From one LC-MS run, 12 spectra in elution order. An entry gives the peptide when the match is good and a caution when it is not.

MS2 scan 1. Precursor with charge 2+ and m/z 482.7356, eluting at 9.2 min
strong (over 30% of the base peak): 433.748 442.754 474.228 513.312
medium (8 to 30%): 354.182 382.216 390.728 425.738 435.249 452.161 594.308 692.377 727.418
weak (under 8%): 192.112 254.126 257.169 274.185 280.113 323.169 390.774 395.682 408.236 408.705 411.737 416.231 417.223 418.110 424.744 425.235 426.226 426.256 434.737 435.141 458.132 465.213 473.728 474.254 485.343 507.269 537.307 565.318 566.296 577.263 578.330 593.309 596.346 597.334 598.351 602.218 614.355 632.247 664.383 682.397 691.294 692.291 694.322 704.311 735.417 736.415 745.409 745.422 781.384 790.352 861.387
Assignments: 274.19 [y2], 513.31 [y5], 694.32 [y6], 452.16 [b3], 691.29 [b6], 790.35 [b7], 395.68 [b7++], 596.35 [y6-H3PO4], 254.13 [b2-NH3], 354.18 [b3-H3PO4], 435.14 [b3-NH3], 593.31 [b6-H3PO4], 692.38 [b7-H3PO4], 433.75 [precursor-H3PO4++], 473.73 [precursor-H2O++], 474.23 [precursor-NH3++]
Top candidate: NRT[Phospho]PAAVR
Reliability: very strong
Molecular formula: C36H66N15O14P
Bond coverage: 4 of 7
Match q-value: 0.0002
Precursor neutral mass: 963.457 Da

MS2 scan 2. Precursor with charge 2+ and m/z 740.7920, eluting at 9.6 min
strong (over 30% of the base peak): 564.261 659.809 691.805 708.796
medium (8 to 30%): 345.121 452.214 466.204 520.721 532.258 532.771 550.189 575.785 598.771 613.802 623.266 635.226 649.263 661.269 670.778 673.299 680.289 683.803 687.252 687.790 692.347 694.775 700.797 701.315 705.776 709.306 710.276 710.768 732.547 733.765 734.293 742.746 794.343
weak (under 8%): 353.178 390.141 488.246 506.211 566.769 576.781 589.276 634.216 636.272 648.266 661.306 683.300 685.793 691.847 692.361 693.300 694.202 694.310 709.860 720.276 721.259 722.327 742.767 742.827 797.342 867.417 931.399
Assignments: 794.34 [y6], 931.40 [y7], 466.20 [y7++], 564.26 [y9++], 550.19 [b5], 687.25 [b6], 598.77 [y10-H3PO4++], 452.21 [b5-H3PO4], 589.28 [b6-H3PO4], 691.81 [precursor-H3PO4++], 708.80 [precursor-CH4SO++]
Top candidate: ADS[Phospho]PVHM[Oxidation]EQQSR
Reliability: strong
Molecular formula: C55H90N19O25PS
Bond coverage: 3 of 11
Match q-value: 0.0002
Precursor neutral mass: 1479.569 Da

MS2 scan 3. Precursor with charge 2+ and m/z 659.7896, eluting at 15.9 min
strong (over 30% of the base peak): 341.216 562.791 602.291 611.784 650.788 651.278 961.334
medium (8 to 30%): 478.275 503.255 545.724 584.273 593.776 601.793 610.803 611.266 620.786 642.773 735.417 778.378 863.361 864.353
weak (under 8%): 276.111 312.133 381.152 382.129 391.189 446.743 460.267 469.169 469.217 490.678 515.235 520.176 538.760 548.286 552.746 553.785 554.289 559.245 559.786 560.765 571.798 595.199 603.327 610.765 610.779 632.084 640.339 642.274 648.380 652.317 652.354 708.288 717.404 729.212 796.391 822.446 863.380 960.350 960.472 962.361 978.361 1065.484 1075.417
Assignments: 341.22 [y3], 478.28 [y4], 648.38 [y6], 735.42 [y7], 822.45 [y8], 978.36 [b9], 1075.42 [b10], 460.27 [y4-H2O], 717.40 [y7-H2O], 503.26 [y10-H3PO4++], 312.13 [b3-H2O], 960.35 [b9-H2O], 961.33 [b9-NH3], 610.80 [precursor-H3PO4++], 650.79 [precursor-H2O++], 651.28 [precursor-NH3++]
Top candidate: QSNS[Phospho]SSGLHPPK
Reliability: moderate
Close rivals: QS[Phospho]NSSSGLHPPK, very weak; QSNSS[Phospho]SGLHPPK, very weak
Localization is not certain.
Precursor neutral mass: 1317.565 Da

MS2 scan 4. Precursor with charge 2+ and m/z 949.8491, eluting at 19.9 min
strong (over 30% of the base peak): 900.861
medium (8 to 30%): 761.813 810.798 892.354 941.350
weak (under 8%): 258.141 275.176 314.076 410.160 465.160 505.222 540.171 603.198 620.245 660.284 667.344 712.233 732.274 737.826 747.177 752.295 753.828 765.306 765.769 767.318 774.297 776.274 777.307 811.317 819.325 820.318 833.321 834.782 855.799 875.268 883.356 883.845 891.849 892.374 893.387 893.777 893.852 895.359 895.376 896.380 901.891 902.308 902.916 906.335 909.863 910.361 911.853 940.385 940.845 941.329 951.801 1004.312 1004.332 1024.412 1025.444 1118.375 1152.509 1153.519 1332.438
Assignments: 275.18 [y2], 505.22 [y4], 620.25 [y5], 767.32 [y6], 895.38 [y7], 1024.41 [y8], 1152.51 [y9], 810.80 [y13++], 465.16 [b4], 747.18 [b6], 875.27 [b7], 1004.33 [b8], 258.14 [y2-NH3], 761.81 [y13-H3PO4++], 819.33 [y14-H3PO4++], 777.31 [b7-H3PO4], 906.34 [b8-H3PO4], 900.86 [precursor-H3PO4++], 940.85 [precursor-H2O++], 941.33 [precursor-NH3++], 540.17 [internal ES[Phospho]DK], 1153.52 [y9 13C]
Top candidate: YDGES[Phospho]DKEQFDDDQK
Reliability: very strong
Molecular formula: C75H108N19O37P
Bond coverage: 9 of 14
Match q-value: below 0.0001
Precursor neutral mass: 1897.684 Da

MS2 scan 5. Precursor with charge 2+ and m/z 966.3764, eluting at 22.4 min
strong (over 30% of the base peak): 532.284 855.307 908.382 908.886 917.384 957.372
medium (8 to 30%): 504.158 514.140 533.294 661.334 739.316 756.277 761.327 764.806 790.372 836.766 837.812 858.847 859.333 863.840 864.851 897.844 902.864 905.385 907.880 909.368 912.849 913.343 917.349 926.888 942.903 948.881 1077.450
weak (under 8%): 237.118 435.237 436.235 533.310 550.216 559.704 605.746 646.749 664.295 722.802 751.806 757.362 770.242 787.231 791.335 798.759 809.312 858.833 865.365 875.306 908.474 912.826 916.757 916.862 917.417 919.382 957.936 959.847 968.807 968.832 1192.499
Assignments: 435.24 [y3], 532.28 [y4], 661.33 [y5], 790.37 [y6], 905.39 [y7], 1077.45 [y9], 1192.50 [y10], 855.31 [b7], 917.38 [precursor-H3PO4++], 957.37 [precursor-H2O++]
Top candidate: ESVKS[Phospho]EDGDDEEPPYR
Reliability: moderate
Close rivals: ES[Phospho]VKSEDGDDEEPPYR, very weak
Localization is not certain.
Precursor neutral mass: 1930.738 Da

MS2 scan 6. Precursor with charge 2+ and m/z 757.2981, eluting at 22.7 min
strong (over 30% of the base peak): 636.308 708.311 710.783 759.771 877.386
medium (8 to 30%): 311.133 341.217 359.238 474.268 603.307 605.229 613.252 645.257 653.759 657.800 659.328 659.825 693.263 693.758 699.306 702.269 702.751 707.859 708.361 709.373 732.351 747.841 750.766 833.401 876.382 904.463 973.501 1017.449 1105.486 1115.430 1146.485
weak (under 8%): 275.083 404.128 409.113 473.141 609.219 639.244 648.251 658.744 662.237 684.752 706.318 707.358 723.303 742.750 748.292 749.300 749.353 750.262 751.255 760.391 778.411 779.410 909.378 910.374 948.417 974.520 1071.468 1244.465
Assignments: 341.22 [y3], 723.30 [y7], 1105.49 [y11], 409.11 [b4], 605.23 [b6], 311.13 [b4-H3PO4], 708.31 [precursor-H3PO4++], 748.29 [precursor-H2O++]
Top candidate: S[Phospho]PGSPVGEGTGS[Phospho]PPK
Reliability: moderate
Close rivals: SPGS[Phospho]PVGEGTGS[Phospho]PPK, very weak; S[Phospho]PGSPVGEGT[Phospho]GSPPK, very weak
Localization is not certain.
Precursor neutral mass: 1512.582 Da

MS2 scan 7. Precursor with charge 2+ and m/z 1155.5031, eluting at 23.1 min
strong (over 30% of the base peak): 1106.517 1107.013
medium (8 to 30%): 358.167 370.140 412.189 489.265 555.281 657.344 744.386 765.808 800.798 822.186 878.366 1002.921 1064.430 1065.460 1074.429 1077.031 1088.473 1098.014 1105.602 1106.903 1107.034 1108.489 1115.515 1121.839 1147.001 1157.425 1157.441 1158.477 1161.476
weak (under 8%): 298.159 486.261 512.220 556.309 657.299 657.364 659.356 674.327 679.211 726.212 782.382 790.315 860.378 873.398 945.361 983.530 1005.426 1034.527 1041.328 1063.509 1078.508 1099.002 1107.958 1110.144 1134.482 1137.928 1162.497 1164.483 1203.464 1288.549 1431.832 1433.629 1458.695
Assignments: 489.27 [y5], 657.36 [y7], 744.39 [y8], 486.26 [b4], 878.37 [b7], 1161.48 [b10], 555.28 [b5-H3PO4], 860.38 [b7-H2O], 1063.51 [b10-H3PO4], 1106.52 [precursor-H3PO4++], 1147.00 [precursor-NH3++], 1107.01 [precursor-H3PO4++ 13C]
Top candidate: RESIS[Phospho]PQPADSAC[Carbamidomethyl]SSPAPSTGK
Reliability: strong
Molecular formula: C90H149N28O39PS
Bond coverage: 6 of 21
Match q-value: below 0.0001
Precursor neutral mass: 2308.992 Da

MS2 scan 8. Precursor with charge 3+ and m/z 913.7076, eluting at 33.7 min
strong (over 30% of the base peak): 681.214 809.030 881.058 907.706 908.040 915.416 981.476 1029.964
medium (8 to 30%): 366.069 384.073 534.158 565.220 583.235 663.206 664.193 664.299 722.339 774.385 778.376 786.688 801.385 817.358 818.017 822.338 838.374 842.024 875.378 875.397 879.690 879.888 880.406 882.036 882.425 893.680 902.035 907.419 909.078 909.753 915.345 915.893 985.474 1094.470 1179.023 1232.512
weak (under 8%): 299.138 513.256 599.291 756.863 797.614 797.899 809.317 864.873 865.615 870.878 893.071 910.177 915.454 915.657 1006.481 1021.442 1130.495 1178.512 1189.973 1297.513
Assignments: 599.29 [y4], 838.37 [y13++], 1029.96 [y17++], 1094.47 [y18++], 1178.51 [y20++], 384.07 [b3], 681.21 [b6], 1232.51 [b21++], 864.87 [y14-H2O++], 1021.44 [y17-NH3++], 366.07 [b3-H2O], 534.16 [b5-H2O], 583.24 [b6-H3PO4], 663.21 [b6-H2O], 881.06 [precursor-H3PO4+++], 907.71 [precursor-H2O+++], 908.04 [precursor-NH3+++], 1179.02 [y20++ 13C]
Top candidate: ESS[Phospho]PAEPSQAGAYDRLS[Phospho]PHHWEK
Reliability: weak
Close rivals: ESS[Phospho]PAEPSQAGAY[Phospho]DRLSPHHWEK, very weak; ES[Phospho]SPAEPSQAGAYDRLS[Phospho]PHHWEK, very weak
Localization is not certain.
Precursor neutral mass: 2738.101 Da

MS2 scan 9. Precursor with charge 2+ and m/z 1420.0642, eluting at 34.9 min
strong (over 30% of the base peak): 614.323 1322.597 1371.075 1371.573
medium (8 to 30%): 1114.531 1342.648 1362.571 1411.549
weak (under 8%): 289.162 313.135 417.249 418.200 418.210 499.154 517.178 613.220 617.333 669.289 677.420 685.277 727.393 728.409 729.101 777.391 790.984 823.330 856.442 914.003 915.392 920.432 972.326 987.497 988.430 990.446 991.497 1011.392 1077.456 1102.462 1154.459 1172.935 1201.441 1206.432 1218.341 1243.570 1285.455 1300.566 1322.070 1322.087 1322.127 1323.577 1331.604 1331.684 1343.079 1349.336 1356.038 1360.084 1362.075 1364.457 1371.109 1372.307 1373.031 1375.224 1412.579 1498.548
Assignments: 289.16 [y2], 418.20 [y3], 614.32 [y5], 856.44 [y7], 1114.53 [y9], 1243.57 [y10], 1342.65 [y11], 1201.44 [b10], 988.43 [b9-H3PO4], 1364.46 [b11-H2O], 1498.55 [b13-H3PO4], 1371.08 [precursor-H3PO4++], 1411.55 [precursor-NH3++], 517.18 [internal EEEE], 1371.57 [precursor-H3PO4++ 13C]
Top candidate: S[Phospho]QTTTERDSDT[Phospho]DVEEEELPVENR
Reliability: moderate
Close rivals: SQTTTERDS[Phospho]DT[Phospho]DVEEEELPVENR, very weak
Localization is not certain.
Precursor neutral mass: 2838.114 Da

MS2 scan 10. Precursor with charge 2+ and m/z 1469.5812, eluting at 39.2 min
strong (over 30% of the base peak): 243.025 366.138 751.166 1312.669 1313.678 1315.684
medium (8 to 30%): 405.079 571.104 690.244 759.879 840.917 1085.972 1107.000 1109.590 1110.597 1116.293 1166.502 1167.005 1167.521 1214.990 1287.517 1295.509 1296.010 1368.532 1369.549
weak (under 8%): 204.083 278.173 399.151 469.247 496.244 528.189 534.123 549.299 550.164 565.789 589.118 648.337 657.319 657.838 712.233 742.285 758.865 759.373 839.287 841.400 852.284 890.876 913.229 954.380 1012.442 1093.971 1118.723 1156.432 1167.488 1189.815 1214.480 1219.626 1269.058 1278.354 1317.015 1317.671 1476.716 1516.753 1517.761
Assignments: 399.15 [b4-H2O]
Top candidate: DAETGSSQC[Carbamidomethyl]QTPGSTASS[Phospho]EPVS[Phospho]PLQEK
Reliability: very weak
Close rivals: DAETGSSQC[Carbamidomethyl]QT[Phospho]PGSTASSEPVS[Phospho]PLQEK, very weak; DAETGSSQC[Carbamidomethyl]QTPGSTAS[Phospho]SEPVS[Phospho]PLQEK, very weak
Localization is not certain.
Precursor neutral mass: 2937.148 Da

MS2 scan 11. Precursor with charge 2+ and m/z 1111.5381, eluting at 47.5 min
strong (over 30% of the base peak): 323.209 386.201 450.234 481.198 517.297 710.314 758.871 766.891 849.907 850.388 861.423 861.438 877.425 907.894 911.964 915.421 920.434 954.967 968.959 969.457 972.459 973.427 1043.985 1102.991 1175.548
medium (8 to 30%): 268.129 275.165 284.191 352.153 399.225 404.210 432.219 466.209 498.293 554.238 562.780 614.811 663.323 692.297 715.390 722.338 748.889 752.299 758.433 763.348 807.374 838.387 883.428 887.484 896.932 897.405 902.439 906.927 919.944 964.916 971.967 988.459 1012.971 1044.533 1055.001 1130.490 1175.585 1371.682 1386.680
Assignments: 404.21 [y4], 517.30 [y5], 758.43 [y7], 887.48 [y8], 1175.59 [y10], 1371.68 [y12], 920.43 [y16++], 968.96 [y17++], 386.20 [y4-H2O]
Top candidate: VVSPTISS[Phospho]PVC[Carbamidomethyl]QEQLIEAGK
Reliability: weak
Close rivals: VVSPTIS[Phospho]SPVC[Carbamidomethyl]QEQLIEAGK, very weak; VVSPT[Phospho]ISSPVC[Carbamidomethyl]QEQLIEAGK, very weak
Localization is not certain.
Precursor neutral mass: 2221.062 Da

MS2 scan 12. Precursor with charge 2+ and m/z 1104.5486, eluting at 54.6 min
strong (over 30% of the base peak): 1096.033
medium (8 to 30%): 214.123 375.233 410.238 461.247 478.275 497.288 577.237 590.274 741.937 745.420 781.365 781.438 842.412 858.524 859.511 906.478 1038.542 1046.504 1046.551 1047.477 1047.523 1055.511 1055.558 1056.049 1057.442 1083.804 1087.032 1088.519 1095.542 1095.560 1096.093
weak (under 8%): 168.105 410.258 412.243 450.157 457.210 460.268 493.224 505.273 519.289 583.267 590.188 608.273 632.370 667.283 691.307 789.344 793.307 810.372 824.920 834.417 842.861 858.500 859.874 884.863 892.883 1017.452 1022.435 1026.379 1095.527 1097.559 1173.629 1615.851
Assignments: 375.23 [y3], 745.42 [y7], 858.50 [y8], 1173.63 [y11], 691.31 [b6], 842.41 [y16-H3PO4++], 906.48 [y17-H3PO4++], 410.24 [b4-NH3], 577.24 [b5-NH3], 1017.45 [b9-H2O], 667.28 [b12-NH3++], 1055.56 [precursor-H3PO4++], 1095.54 [precursor-H2O++], 1096.03 [precursor-NH3++]
Top candidate: QGLKS[Phospho]PQESLSDLGAIESLR
Reliability: strong
Molecular formula: C90H155N26O36P
Bond coverage: 5 of 19
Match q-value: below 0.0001
Precursor neutral mass: 2207.083 Da

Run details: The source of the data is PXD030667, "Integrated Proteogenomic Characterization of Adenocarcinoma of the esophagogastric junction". Sample species: Homo sapiens. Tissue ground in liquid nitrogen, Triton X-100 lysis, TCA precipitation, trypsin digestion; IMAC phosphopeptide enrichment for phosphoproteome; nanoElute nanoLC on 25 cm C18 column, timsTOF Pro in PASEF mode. Digestion enzyme: trypsin.